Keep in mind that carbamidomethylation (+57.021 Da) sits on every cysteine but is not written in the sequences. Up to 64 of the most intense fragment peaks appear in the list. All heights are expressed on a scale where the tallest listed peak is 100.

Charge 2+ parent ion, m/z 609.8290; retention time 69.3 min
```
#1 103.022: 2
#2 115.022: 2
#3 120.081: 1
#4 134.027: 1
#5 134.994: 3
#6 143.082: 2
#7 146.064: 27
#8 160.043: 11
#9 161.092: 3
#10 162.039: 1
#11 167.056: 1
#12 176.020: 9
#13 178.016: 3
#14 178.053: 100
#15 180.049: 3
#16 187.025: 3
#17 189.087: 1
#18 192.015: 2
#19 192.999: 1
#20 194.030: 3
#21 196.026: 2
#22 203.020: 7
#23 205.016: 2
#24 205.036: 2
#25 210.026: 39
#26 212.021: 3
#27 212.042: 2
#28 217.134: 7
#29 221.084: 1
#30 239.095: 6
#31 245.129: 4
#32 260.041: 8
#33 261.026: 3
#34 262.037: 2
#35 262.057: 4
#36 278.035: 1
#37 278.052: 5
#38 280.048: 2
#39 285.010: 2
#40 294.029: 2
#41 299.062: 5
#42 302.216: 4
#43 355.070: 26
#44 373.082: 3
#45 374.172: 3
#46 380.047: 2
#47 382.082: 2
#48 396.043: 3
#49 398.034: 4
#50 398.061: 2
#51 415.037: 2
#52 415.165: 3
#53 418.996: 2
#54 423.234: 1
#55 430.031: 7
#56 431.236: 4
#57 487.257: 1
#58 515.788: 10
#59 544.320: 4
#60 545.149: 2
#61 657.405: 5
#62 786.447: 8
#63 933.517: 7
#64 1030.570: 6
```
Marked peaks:
- 431.24: y3
- 544.32: y4
- 657.41: y5
- 786.45: y6
- 933.52: y7
- 1030.57: y8
- 515.79: y8(2+)
- 189.09: b2
- 161.09: a2
- 120.08: immonium F
Hits:
1. STPFELIQQR (very likely)
Monoisotopic mass: 1217.6404 Da; Error: +2.5 ppm; Bond coverage: 6 of 9; Taxon: Homo sapiens; Precursor neutral mass: 1217.643 Da; Stretches of unproven order: S1-T2, Q8-R10

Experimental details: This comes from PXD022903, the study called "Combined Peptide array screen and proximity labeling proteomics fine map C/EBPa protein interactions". Source species: Homo sapiens. Conditions of this sample: strain: NB4; material: cells; extract: neutravidin pulldown of biotinylated proteins; method: BioID, label-free DDA, Q Exactive HF-X. Digestion of the proteins employed trypsin. MS2 fragmentation method: HCD.